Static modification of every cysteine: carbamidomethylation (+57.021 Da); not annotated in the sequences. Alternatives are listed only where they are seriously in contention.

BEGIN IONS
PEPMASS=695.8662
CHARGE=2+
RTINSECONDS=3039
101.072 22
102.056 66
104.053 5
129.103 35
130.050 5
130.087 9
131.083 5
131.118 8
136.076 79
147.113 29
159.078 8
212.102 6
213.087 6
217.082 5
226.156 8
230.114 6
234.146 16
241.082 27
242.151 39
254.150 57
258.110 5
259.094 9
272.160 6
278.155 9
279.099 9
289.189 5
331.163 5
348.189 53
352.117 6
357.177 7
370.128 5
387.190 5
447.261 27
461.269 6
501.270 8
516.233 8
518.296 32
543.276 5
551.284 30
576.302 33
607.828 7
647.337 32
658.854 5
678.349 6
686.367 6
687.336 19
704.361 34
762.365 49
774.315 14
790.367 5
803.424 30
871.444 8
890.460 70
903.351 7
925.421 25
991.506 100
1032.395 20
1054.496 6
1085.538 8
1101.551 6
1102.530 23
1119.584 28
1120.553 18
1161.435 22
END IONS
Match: KSDIGSRPRCSK
P(correct): 0.99
Modifications: only the fixed ones
Intensity explained: 19%
Measured neutral mass: 1389.718 Da
Marked peaks:
147.113 → y1+
234.146 → y2+
647.337 → y5+
803.424 → y6+
890.460 → y7+
331.163 → b3+
501.270 → b5+
129.103 → y1-H2O+
130.087 → y1-NH3+
Probable second peptide in the scan: KEEEEEEEEYDEGSNLK (3+, m/z 695.96): b3+ 387.190, b4+ 516.233, y5+ 518.296, y7+ 762.365, b6+ 774.315

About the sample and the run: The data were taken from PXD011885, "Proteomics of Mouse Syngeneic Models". Sample source (organism): Mus musculus. The sample: strain: EL4; tumor type: T cell lymphoma; extract: membrane-enriched fraction. Digested with trypsin. The peptide ions were fragmented by HCD; the mass spectrometer was Q Exactive.